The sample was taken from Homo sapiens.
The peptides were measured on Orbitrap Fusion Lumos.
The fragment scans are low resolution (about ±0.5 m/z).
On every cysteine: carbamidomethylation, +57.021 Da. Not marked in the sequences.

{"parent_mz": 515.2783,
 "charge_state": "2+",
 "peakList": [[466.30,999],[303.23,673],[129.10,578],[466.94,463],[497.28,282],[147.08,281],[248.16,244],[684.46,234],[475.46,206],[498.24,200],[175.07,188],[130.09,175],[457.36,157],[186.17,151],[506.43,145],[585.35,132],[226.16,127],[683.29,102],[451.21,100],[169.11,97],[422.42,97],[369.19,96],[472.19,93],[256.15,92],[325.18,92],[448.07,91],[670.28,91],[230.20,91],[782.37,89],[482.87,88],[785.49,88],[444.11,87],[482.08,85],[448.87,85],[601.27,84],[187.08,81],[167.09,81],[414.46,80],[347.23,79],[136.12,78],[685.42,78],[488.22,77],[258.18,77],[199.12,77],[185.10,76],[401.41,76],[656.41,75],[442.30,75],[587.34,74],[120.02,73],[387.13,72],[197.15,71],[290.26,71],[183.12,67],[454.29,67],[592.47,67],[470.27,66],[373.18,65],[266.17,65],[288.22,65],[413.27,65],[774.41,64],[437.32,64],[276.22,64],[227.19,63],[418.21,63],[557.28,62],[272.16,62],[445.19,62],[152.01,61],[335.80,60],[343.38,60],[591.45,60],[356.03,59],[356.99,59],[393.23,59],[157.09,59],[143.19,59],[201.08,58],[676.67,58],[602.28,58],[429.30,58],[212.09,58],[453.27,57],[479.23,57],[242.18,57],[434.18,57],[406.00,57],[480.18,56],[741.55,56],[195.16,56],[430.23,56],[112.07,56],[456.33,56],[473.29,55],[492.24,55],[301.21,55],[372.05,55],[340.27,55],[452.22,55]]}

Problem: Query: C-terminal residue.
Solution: Lysine (K)

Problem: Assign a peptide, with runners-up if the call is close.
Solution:
1. RVS[+79.9663]FLVTK - high, 99%

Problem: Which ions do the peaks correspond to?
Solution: y1 +K (147.08) | y2 +T (248.16) | y3 +V (347.23) | y6 +S[+79.9663]FL (774.41) | b2 +RV (256.15) | b5 +S[+79.9663]FL (683.29) | b6 +V (782.37) | b3-H3PO4 (325.18) | b4-H3PO4 (472.19) | b5-H3PO4 (585.35) | b6-H3PO4 (684.46) | b7-H3PO4 (785.49) | a1 (129.10) | precursor-H3PO4++ (466.30) | precursor-H2O++ (506.43) | imm(F) (120.02) | b6-H3PO4 isotope (685.42)

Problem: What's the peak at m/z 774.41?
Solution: The signal at m/z 774.41 is annotated y6: the last 6 residues (SFLVTK), charge 1+.